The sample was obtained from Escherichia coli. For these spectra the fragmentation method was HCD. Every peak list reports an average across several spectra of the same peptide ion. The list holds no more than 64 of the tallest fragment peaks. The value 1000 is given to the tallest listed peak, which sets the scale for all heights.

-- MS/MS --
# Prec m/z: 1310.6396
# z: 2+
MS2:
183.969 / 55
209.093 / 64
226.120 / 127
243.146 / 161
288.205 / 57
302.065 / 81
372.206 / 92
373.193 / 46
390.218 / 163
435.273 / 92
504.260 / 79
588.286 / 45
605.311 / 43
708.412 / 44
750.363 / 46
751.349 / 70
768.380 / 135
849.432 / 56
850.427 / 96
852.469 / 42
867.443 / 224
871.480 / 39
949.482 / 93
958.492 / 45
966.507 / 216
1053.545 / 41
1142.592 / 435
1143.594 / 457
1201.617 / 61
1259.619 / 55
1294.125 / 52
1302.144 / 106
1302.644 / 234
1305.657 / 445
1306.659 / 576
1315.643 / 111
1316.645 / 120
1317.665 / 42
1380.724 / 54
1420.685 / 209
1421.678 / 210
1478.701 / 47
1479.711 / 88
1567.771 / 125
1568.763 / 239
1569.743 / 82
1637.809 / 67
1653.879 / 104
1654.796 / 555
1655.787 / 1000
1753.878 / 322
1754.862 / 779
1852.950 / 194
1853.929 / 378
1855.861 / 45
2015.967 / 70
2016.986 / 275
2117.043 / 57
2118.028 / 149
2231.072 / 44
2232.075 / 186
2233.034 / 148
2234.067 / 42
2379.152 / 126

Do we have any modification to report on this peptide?
No modifications to list.

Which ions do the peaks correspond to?
y2 +LR 288.205, y3 +F 435.273, y6 +SSV 708.412, y7 +Y 871.480, y8 +S 958.492, y10 +PS 1142.592, y11 +Y 1305.657, y12 +D 1420.685, y13 +F 1567.771, y14 +S 1654.796, y15 +V 1753.878, y16 +V 1852.950, y17 +Y 2015.967, y18 +T 2117.043, y19 +N 2231.072, b2 +NK 243.146, b3 +F 390.218, b4 +N 504.260, b5 +T 605.311, b6 +Y 768.380, b7 +V 867.443, b8 +V 966.507, b9 +S 1053.545, b11 +FD 1315.643, b12 +Y 1478.701, b2-NH3 226.120, b3-H2O 372.206, b3-NH3 373.193, b5-NH3 588.286, b6-H2O 750.363, b6-NH3 751.349, b7-H2O 849.432, b7-NH3 850.427, b8-NH3 949.482, precursor-NH3^2 1302.144, y10 13C 1143.594, precursor-NH3^2 13C 1302.644, y11 13C 1306.659, b11 13C 1316.645, b11 13C2 1317.665, y12 13C 1421.678, y14 13C 1655.787, y16 13C 1853.929

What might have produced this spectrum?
{"NKFNTYVVSFDYPSSYSSVFLR": 0.99}

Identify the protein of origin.
Endoribonuclease antitoxin GhoS (ghoS, P0AF61), residues 5 to 26.